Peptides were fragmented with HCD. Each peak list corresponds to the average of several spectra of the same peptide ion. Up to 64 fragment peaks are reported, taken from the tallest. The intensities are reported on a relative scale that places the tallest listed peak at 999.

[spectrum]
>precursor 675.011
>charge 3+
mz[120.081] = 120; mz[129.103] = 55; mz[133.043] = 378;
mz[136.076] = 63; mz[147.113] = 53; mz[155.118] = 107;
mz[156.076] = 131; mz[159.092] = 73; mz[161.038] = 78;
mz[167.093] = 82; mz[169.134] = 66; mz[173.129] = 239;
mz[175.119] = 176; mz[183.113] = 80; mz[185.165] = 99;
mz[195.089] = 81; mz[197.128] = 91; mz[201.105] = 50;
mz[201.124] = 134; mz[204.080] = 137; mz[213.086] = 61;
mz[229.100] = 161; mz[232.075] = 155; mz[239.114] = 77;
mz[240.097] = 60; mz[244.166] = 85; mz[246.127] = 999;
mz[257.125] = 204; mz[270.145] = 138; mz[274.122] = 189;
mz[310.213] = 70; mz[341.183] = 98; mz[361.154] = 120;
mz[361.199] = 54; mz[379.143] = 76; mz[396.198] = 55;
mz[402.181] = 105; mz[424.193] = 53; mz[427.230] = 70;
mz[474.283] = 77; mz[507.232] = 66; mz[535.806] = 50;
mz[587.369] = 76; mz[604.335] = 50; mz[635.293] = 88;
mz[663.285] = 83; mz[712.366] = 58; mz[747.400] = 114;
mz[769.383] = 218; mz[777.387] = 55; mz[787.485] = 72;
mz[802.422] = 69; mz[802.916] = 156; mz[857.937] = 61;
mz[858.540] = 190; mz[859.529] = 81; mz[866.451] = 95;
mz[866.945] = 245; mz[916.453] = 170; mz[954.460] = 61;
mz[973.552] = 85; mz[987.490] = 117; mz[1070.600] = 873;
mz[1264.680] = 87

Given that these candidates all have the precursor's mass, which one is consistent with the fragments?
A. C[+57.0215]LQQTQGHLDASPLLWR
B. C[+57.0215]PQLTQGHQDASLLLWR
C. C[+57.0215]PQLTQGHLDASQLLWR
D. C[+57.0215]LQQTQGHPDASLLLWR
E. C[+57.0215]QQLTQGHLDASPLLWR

Best fit: D
b and y ions matched in the spectrum: 11 for A, 8 for B, 5 for C, 13 for D and 9 for E.

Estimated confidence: almost certain, 99%
Assignments:
  175.119 y1
  361.199 y2
  474.283 y3
  587.369 y4
  787.485 y6
  973.552 y8
  1070.600 y9
  535.806 y9++
  604.335 y10++
  1264.680 y11
  747.400 y13++
  274.122 b2
  402.181 b3
  802.422 y14-H2O++
  802.916 y14-NH3++
  866.451 y15-H2O++
  866.945 y15-NH3++
  916.453 b16-NH3++
  133.043 a1
  246.127 a2
  167.093 internal-GH-CO
  173.129 internal-SL-CO
  183.113 internal-SL-H2O
  195.089 internal-GH
  201.124 internal-SL
  213.086 internal-PD
  257.125 internal-QQ
  424.193 internal-TQGH
  159.092 immonium W